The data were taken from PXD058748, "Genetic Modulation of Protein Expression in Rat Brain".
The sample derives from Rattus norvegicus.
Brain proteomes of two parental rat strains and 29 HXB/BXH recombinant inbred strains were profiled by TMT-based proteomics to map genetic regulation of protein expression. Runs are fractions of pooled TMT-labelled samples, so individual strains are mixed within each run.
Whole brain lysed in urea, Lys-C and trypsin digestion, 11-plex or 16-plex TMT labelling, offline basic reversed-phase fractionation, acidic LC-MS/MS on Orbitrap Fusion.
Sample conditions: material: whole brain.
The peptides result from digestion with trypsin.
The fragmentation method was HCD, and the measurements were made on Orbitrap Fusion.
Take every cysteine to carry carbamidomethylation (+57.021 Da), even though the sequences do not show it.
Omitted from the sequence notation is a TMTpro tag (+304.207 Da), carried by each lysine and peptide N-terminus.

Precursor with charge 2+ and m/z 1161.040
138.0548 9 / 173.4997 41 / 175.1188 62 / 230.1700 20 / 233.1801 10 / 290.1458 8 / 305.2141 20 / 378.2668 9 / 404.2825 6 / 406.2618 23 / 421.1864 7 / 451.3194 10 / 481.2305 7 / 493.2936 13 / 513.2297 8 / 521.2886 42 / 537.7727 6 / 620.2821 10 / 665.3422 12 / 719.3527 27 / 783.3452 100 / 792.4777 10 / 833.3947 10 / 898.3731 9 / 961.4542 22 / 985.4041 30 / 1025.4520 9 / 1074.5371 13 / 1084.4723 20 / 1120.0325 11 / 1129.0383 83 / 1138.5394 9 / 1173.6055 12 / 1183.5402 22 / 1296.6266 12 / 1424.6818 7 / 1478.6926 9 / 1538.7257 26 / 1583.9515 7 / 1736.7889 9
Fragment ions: 175.1188 (y1+ +R) | 290.1458 (y2+ +D) | 421.1864 (y3+ +M) | 620.2821 (y5+ +AQ) | 898.3731 (y7+ +DY) | 985.4041 (y8+ +S) | 1084.4723 (y9+ +V) | 1183.5402 (y10+ +V) | 1296.6266 (y11+ +I) | 1424.6818 (y12+ +Q) | 406.2618 (b1+ +T) | 521.2886 (b2+ +D) | 783.3452 (b4+ +M(ox)D) | 1025.4520 (b6+ +NQ) | 1138.5394 (b7+ +I) | 1538.7257 (b11+) | 1736.7889 (y15-CH4SO+) | 719.3527 (b4-CH4SO+) | 833.3947 (b5-CH4SO+) | 961.4542 (b6-CH4SO+) | 1074.5371 (b7-CH4SO+) | 1173.6055 (b8-CH4SO+) | 378.2668 (a1+) | 493.2936 (a2+) | 1129.0383 (precursor-CH4SO++) | 305.2141 (intact tag)
Best hit: TDM(ox)DNQIVVSDYAQMDR
Probability correct: 0.99
Modifications: oxidation on M3; Theoretical neutral mass: 2320.0636 Da; Share of listed intensity explained: 79%; Cleavages seen: 14 of 16; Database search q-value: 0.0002; From protein: T-complex protein 1 subunit delta (Cct4, Q7TPB1); Position in protein: 258-274; Organism: Rattus norvegicus; Measured neutral mass: 2320.065 Da; Residues whose order the peaks leave open: M3-D4, A13-Q14